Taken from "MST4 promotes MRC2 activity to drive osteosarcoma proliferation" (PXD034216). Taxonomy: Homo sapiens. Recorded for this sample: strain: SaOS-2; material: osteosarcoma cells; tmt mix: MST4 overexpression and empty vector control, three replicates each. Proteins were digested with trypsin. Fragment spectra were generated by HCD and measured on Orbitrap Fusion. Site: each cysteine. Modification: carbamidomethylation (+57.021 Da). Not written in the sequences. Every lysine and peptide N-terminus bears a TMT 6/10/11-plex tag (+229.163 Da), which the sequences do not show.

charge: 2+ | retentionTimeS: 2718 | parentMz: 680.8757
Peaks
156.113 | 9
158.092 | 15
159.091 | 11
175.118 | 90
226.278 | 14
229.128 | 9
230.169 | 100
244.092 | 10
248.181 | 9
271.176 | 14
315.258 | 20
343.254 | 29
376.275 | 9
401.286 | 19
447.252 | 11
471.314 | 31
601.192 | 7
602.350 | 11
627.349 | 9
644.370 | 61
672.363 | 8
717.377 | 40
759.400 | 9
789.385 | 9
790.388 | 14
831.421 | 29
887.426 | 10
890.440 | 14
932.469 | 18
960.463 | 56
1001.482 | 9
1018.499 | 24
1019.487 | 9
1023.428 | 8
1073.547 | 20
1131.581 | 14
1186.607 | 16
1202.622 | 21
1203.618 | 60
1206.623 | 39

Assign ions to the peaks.
y1-NH3 158.092
y1 175.118
tag ion 230.169
int. NE 244.092
y2-NH3 271.176
a1 315.258
b1 343.254
y3 401.286
b2 471.314
b3 602.350
y5-NH3 627.349
y5 644.370
precursor-NH3++ 672.363
b4 717.377
y6 759.400
b5 831.421
y7 890.440
a6 932.469
b6 960.463
y8-NH3 1001.482
y8 1018.499
b7 1073.547

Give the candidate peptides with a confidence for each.
1. LQMDNELLR (confidence 99%)

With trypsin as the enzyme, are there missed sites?
Zero.

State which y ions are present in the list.
y1, y3, y5, y6, y7 and y8.

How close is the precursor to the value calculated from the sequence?
m/z calculated: 680.8764. Resulting error: -1.1 ppm.

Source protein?
Upstream stimulatory factor 2 (USF2, Q15853), residues 307 to 315.